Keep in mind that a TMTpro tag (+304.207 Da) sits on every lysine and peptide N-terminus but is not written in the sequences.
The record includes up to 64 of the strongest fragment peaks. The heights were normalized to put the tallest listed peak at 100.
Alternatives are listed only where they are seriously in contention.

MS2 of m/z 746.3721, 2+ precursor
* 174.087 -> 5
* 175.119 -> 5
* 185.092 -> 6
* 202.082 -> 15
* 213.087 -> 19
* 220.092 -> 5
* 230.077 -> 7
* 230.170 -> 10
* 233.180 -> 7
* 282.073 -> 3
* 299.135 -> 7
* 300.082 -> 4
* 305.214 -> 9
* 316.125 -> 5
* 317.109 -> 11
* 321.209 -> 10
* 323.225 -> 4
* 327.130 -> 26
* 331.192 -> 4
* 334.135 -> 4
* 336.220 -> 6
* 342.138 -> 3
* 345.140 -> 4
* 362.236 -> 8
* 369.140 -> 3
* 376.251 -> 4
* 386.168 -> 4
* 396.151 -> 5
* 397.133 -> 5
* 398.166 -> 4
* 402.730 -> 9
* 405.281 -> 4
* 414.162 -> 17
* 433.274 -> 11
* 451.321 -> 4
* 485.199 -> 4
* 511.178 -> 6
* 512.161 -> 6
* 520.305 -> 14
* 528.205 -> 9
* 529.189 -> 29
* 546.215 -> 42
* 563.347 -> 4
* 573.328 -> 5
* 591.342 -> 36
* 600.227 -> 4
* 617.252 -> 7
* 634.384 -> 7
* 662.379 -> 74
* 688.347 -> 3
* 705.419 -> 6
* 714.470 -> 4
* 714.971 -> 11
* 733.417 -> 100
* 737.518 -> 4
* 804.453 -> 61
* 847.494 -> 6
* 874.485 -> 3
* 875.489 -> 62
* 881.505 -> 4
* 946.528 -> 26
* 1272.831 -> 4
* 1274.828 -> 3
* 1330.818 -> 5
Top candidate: GASAAAAAAPDNSN, confident
Modified residues: only the fixed ones | Chemical formula: C54[13C]7H99N17[15N]2O24 | Mass error: +0.7 ppm | Bond coverage: 11 of 13 | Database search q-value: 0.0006 | Taxon: Mus musculus | Peptide ends: one end was not made by the enzyme | Residues whose order the peaks leave open: P10-D11, S13-N14
Annotated peaks: y2+ = 220.092, y3+ = 334.135, y5+ = 546.215, y6+ = 617.252, b1+ = 362.236, b2+ = 433.274, b3+ = 520.305, b4+ = 591.342, b5+ = 662.379, b6+ = 733.417, b7+ = 804.453, b8+ = 875.489, b9+ = 946.528, y2-H2O+ = 202.082, y3-H2O+ = 316.125, y3-NH3+ = 317.109, y5-H2O+ = 528.205, y5-NH3+ = 529.189, y6-NH3+ = 600.227, b4-H2O+ = 573.328, a2+ = 405.281, a4+ = 563.347, a5+ = 634.384, a6+ = 705.419, a8+ = 847.494, int(PD-CO) = 185.092, int(PD) = 213.087, int(DN) = 230.077, int(PDN) = 327.130, int(APDN) = 398.166, int(PDNS) = 414.162, intact tag = 305.214

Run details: Sample origin: Mus musculus. Sample conditions: strain: C57BL/6J; genotype: wild type; mixed in run: ages 6, 15, 24 and 30 months. Protein digestion was performed with trypsin. Recorded on Orbitrap Fusion Lumos.